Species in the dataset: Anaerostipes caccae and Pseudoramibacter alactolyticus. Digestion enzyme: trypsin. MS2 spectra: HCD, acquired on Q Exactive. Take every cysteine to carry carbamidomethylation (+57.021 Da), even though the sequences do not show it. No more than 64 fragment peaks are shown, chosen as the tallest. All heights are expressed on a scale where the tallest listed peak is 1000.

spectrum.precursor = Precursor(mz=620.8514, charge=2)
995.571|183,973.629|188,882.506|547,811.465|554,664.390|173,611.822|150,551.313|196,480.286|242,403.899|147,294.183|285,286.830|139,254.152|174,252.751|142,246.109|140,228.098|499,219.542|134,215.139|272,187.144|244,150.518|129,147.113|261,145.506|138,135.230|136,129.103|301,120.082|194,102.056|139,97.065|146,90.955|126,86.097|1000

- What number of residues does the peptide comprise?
  Its length is 12 residues.

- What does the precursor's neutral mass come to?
  Result 1239.688 Da; calc: (m/z − 1.00728) × 2.

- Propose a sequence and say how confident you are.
  GSTLAFLASVFK
Estimated probability: 0.99

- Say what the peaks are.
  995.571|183 ?,973.629|188 ?,882.506|547 y8,811.465|554 y7,664.390|173 y6,611.822|150 ?,551.313|196 y5,480.286|242 y4,403.899|147 ?,294.183|285 y2,286.830|139 ?,254.152|174 ?,252.751|142 ?,246.109|140 b3,228.098|499 b3-H2O,219.542|134 ?,215.139|272 TL internal,187.144|244 TL-CO internal,150.518|129 ?,147.113|261 y1,145.506|138 ?,135.230|136 ?,129.103|301 y1-H2O,120.082|194 imm(F),102.056|139 ?,97.065|146 ?,90.955|126 ?,86.097|1000 imm(L/I)

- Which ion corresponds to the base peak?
  m/z 86.097 is imm(L/I): the immonium ion of leucine or isoleucine.